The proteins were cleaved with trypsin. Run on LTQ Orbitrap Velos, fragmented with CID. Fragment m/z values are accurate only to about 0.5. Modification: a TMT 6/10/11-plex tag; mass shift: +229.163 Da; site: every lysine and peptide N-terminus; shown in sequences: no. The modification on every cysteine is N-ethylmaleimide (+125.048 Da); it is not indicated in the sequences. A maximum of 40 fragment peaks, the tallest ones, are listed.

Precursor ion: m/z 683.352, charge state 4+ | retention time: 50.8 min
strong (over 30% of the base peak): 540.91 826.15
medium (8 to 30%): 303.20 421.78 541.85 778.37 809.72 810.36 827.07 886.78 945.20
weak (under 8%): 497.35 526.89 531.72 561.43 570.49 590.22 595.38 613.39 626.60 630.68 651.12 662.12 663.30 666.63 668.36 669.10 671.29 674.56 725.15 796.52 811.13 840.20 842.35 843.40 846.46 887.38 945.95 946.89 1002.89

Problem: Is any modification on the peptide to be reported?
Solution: No, there is none to report.

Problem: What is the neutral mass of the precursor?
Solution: 2729.379 Da = 4 × (m/z − 1.00728).

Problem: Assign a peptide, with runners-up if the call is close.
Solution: SAMAHDPISPVLSDPHLDTVDQR (99%)

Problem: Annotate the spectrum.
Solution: 303.20 (y2 +QR), 846.46 (y7), 540.91 (y9 2+ +PH), 796.52 (y14 2+), 840.20 (y15 2+ +S), 945.20 (y17 2+ +PI), 590.22 (b4), 842.35 (b6 +HD), 421.78 (b6 2+), 526.89 (b8 2+ +PI), 668.36 (b11 2+ +SPV), 725.15 (b12 2+ +L), 826.15 (b14 2+ +SD), 810.36 (b21 3+), 843.40 (b6 13C)

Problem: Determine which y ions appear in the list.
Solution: y2, y7, y9, y14, y15 and y17.